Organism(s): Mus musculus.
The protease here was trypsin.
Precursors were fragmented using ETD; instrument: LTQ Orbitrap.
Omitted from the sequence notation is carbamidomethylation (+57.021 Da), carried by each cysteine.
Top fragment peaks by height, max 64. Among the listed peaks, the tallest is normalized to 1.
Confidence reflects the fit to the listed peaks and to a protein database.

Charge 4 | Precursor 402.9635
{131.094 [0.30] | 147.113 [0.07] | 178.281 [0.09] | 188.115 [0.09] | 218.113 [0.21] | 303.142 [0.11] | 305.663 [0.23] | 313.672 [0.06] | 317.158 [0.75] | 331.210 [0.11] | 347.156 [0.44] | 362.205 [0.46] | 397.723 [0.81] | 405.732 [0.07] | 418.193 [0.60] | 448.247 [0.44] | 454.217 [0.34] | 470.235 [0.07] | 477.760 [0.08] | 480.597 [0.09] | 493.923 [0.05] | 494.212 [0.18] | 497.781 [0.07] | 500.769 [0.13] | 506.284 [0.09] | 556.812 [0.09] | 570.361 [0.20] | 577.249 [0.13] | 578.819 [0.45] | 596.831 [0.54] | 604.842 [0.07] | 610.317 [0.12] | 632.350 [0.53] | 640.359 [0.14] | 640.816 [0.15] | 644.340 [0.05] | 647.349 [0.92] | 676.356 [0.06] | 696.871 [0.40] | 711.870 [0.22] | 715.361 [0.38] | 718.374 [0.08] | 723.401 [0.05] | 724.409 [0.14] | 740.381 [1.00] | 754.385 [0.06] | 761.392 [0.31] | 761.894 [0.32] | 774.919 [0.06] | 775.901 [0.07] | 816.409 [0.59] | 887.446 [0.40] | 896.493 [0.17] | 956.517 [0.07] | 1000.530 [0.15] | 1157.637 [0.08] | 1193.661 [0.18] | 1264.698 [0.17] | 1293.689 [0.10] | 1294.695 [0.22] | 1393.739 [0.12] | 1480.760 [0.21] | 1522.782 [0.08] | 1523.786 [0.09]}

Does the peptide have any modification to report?
Nope.

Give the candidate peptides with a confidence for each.
AEEATPVTALRHEGK
Est. probability: 99%

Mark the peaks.
131.094 -> z1, 147.113 -> y1, 188.115 -> z2, 218.113 -> c2, 305.663 -> z5^2, 317.158 -> z3, 347.156 -> c3, 362.205 -> z6^2, 397.723 -> z7^2, 418.193 -> c4, 448.247 -> z8^2, 454.217 -> z4, 470.235 -> y4, 493.923 -> c14^3, 497.781 -> z9^2, 578.819 -> c11^2, 596.831 -> z11^2, 610.317 -> z5, 632.350 -> z12^2, 647.349 -> c12^2, 696.871 -> z13^2, 711.870 -> c13^2, 715.361 -> c7, 723.401 -> z6, 724.409 -> z6+1, 740.381 -> c14^2, 761.392 -> z14^2, 761.894 -> z14^2 M+1, 816.409 -> c8, 887.446 -> c9, 896.493 -> z8+1, 1000.530 -> c10, 1193.661 -> z11+1, 1264.698 -> z12+1, 1293.689 -> c12, 1393.739 -> z13+1, 1522.782 -> z14+1, 1523.786 -> z14+1 M+1

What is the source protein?
Band 4.1-like protein 3 (Epb41l3, Q9WV92), residues 514 to 528 (not unique: other genes encoding it, 1).